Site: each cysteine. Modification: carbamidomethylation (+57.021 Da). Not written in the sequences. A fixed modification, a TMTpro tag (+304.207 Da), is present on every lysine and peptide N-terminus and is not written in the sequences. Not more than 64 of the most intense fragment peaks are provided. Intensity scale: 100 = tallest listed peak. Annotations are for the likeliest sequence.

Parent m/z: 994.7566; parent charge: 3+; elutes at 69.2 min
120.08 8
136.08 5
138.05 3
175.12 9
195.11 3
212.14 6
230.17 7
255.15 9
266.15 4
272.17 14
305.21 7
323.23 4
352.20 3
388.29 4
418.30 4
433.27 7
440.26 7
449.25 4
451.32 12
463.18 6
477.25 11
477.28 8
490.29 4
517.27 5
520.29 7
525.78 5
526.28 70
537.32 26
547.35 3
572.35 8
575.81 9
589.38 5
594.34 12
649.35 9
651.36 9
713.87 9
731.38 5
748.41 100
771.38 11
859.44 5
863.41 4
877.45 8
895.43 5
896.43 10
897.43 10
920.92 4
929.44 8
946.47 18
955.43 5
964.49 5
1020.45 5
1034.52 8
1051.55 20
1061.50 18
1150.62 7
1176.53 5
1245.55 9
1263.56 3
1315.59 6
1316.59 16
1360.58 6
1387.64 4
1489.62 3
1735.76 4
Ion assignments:
ion	m/z
y1+	175.12
y2+	272.17
y4+	440.26
y5+	537.32
y6+	594.34
y7+	651.36
y8+	748.41
y9+	877.45
b1+	433.27
b2+	589.38
b6+	1051.55
b6++	526.28
b7+	1150.62
b7++	575.81
b8++	649.35
b9++	713.87
b10++	771.38
y2-NH3+	255.15
y5-NH3+	520.29
y8-NH3+	731.38
y9-H2O+	859.44
y10-H3PO4+	946.47
y11-H3PO4+	1061.50
y12-H3PO4+	1176.53
b2-NH3+	572.35
b6-NH3+	1034.52
b6-H2O++	517.27
b12-H3PO4++	863.41
b13-H3PO4++	920.92
internal-PP	195.11
internal-PPA	266.15
internal-PSYD	463.18
internal-PGGPPA	477.25
imm(F)	120.08
imm(Y)	136.08
tag ion	305.21
Call: QRPSYDVFEDS[Phospho]DDS[Phospho]EPGGPPAPR
Posterior probability: 99%
Formula: C115[13C]7H183N31[15N]2O50P2 | Theoretical neutral mass: 2981.2442 Da | Precursor mass error: +1.3 ppm | Explained intensity: 74%

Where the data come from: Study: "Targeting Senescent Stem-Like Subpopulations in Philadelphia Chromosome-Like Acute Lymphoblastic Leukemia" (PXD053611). The sample was taken from Mus musculus. Conditions of this sample: run type: fraction series; material: leukemia cells from xenograft; health: CRLF2-rearranged Ph-like B-cell acute lymphoblastic leukemia; treatment: ruxolitinib in vivo; extract: TiO2 phosphopeptide enrichment; mixed channels: ruxolitinib 0, 3, 7, 28, 56 days in two xenograft models; fraction: 13. The protease used was trypsin. Peptides were fragmented with HCD and the spectra were recorded on Q Exactive HF.